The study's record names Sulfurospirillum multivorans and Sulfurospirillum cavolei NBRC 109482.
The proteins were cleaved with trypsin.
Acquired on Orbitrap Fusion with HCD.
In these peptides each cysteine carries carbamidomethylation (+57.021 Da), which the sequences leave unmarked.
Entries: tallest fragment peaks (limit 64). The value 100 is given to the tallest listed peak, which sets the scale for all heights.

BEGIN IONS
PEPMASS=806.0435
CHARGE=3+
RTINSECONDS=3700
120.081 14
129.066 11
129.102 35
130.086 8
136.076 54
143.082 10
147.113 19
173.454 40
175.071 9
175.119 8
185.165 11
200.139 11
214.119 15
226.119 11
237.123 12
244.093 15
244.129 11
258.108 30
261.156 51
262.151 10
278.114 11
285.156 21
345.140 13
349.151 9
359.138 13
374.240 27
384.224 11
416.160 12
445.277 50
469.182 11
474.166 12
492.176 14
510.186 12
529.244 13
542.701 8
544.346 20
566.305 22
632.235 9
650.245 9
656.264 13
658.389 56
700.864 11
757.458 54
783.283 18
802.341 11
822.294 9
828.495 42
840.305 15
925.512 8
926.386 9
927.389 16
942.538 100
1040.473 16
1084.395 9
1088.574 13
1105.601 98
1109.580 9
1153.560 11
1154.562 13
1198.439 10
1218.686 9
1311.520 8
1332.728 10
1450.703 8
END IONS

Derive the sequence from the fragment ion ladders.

Charge 3+ and m/z 806.0435 put the neutral mass of the precursor at 2415.109 Da.

For the y series, read from the C-terminus and start from water plus a proton (19.018):
y1 147.113: +128.095 = K
y2 261.156: +114.043 = N
y3 374.240: +113.084 = L/I
y4 445.277: +71.037 = A
y5 544.346: +99.069 = V
y6 658.389: +114.043 = N
y7 757.458: +99.069 = V
y8 828.495: +71.037 = A
y9 942.538: +114.043 = N
y10 1105.601: +163.063 = Y
y11 1218.686: +113.085 = L/I
y12 1332.728: +114.042 = N
From the final y ion to the whole peptide (MH+): 1083.39 = a gap (residues unknown)

b series, reading in from the N-terminus, initial value a proton (1.007):
b2 175.071: +174.064 = possibly S + S
b? 510.186: +335.115 = a gap (residues unknown)
b? 783.283: +273.097 = a gap, perhaps C(+57.02) + L/I, or S + W
b? 840.305: +57.022 = G
b? 1084.395: +244.090 = a gap, perhaps M(+15.99) + P
b? 1198.439: +114.044 = N
b? 1311.520: +113.081 = L/I

From these steps alone: [gap 174.064][gap 335.115][gap 273.097]G[gap 244.090]NLYNAVNVALNK. Read L as L or I.

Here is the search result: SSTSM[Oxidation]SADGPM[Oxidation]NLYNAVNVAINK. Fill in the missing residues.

174.064 = SS (calculated 174.064)
335.115 = TSM[Oxidation] (calculated 335.115)
273.097 = SAD (calculated 273.096)
244.090 = PM[Oxidation] (calculated 244.088)
The whole peptide comes to 2415.105 Da, against 2415.109 measured.

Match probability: 99%
Identified fragments: {"129.102": "y1-H2O+", "130.086": "y1-NH3+", "136.076": "Imm-Y", "147.113": "y1+", "175.071": "b2+", "214.119": "internal VN", "244.093": "internal ADG", "244.129": "y2-NH3+", "258.108": "b3-H2O+", "261.156": "y2+", "278.114": "internal YN", "285.156": "internal NAV", "345.140": "b4-H2O+", "349.151": "internal YNA", "359.138": "internal PM[Oxidation]N", "374.240": "y3+", "384.224": "internal AVNV", "416.160": "internal GPM[Oxidation]N", "445.277": "y4+", "492.176": "b5-H2O+", "510.186": "b5+", "544.346": "y5+", "650.245": "b7-H2O+", "658.389": "y6+", "757.458": "y7+", "783.283": "b8+", "822.294": "b9-H2O+", "828.495": "y8+", "840.305": "b9+", "925.512": "y9-NH3+", "942.538": "y9+", "1084.395": "b11+", "1088.574": "y10-NH3+", "1105.601": "y10+", "1198.439": "b12+", "1218.686": "y11+", "1311.520": "b13+", "1332.728": "y12+"}